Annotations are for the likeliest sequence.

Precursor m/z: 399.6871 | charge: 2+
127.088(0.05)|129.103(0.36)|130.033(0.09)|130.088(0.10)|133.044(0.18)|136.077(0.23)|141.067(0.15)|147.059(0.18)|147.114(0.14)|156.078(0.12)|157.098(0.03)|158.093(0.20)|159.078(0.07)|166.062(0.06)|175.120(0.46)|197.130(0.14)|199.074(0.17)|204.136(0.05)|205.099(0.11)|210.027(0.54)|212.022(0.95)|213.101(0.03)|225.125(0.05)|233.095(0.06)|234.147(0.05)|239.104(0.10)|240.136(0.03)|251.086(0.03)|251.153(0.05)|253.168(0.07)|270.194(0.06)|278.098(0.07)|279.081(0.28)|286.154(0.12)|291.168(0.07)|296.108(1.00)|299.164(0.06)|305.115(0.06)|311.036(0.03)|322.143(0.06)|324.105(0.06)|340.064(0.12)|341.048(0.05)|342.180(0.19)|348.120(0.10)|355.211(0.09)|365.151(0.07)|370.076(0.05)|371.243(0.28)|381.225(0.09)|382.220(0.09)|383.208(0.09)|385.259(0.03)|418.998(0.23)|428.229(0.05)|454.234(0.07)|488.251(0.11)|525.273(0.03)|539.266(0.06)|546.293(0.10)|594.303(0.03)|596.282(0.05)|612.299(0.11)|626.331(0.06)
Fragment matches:
147.114: y1
234.147: y2
291.168: y3
454.234: y4
525.273: y5
612.299: y6
129.103: y1-H2O
130.088: y1-NH3
159.078: a2
136.077: imm. Y
Ranking:
#1 ADSAYGSK (highly likely, 90%)
Elemental formula: C33H51N9O14
Precursor mass error: +5.1 ppm
Intensity explained: 14%
Bond coverage: 6 of 7
Observed mass: 797.360 Da
Order taken from the database: A1-D2

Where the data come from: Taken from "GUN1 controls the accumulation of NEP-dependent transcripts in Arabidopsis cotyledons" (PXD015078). Source organism: Arabidopsis thaliana. Experimental condition: strain: Col-0; genotype: wild type; material: seedlings (cotyledons); treatment: lincomycin; time: 6 days after sowing; extract: soluble protein fraction. Digestion enzyme: trypsin. MS used: Q Exactive.